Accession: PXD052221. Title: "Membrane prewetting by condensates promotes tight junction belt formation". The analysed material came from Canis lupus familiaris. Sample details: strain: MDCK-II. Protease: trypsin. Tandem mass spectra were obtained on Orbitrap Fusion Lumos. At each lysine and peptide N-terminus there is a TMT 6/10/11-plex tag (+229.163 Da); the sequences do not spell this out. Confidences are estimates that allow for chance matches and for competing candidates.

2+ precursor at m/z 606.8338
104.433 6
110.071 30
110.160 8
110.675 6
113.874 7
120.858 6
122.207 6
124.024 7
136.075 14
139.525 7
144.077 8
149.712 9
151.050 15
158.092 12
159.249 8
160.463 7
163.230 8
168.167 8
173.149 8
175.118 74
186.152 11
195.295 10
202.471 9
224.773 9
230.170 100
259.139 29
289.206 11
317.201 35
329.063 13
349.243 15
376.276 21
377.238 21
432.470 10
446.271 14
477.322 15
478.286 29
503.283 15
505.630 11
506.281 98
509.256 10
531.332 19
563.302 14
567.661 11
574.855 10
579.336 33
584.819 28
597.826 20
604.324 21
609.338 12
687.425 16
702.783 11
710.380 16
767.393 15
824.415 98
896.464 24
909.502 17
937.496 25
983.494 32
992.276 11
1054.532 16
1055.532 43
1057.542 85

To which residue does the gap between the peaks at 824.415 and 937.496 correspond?
That is a gap of 113.081, so it matches leucine or isoleucine (L/I) (residue mass 113.084).

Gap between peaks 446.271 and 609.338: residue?
Subtraction gives 163.067, which matches the residue mass of tyrosine (Y) (163.063).

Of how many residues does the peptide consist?
The peptide has 8 residues.

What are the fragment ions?
175.12 [y1], 446.27 [y4], 609.34 [y5], 710.38 [y6], 896.46 [y7], 317.20 [b1], 503.28 [b2], 604.32 [b3], 767.39 [b4], 824.42 [b5], 937.50 [b6], 158.09 [y1-17], 259.14 [y2-17], 289.21 [a1], 909.50 [a6], 597.83 [parent-18^2], 136.08 [immonium Y], 230.17 [intact tag]

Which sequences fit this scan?
SWTYGITR
Confidence in the match: confident, 99%
Alternatives: none in contention

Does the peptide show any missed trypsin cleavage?
No site was missed.

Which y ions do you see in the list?
y1, y4, y5, y6 and y7.

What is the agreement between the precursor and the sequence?
Against the calculated m/z of 606.8324, the error is +2.4 ppm.